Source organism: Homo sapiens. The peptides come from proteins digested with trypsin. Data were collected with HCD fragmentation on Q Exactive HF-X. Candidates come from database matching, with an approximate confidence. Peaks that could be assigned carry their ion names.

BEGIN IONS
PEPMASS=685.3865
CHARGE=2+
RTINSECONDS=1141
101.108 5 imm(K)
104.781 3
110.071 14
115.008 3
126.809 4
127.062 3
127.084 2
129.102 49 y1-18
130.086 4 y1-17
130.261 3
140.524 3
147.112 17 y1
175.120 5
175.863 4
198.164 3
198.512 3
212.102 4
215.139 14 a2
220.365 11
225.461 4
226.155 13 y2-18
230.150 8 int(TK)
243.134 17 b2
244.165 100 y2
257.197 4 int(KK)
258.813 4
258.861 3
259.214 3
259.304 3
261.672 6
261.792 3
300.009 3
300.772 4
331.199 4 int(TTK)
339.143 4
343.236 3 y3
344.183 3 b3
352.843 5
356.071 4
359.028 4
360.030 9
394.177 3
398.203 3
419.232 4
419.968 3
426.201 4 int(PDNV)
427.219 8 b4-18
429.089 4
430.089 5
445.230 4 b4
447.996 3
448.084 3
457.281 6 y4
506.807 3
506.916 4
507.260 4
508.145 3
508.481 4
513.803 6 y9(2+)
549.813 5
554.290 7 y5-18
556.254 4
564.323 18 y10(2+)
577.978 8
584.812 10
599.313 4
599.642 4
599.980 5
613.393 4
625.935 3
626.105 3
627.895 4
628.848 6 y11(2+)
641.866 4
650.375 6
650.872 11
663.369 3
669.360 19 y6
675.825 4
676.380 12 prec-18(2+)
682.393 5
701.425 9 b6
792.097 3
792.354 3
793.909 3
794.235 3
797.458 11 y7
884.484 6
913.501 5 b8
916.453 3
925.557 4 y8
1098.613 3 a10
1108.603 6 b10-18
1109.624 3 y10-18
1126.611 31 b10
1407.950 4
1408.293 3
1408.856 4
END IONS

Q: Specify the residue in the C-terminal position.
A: K, lysine.

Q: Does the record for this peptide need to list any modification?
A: No modifications to list.

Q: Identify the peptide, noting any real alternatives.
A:
1) LETTKKPDNVPK [99%]

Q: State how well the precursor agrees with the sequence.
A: The calculated m/z comes out at 685.3879, for an error of -2.1 ppm.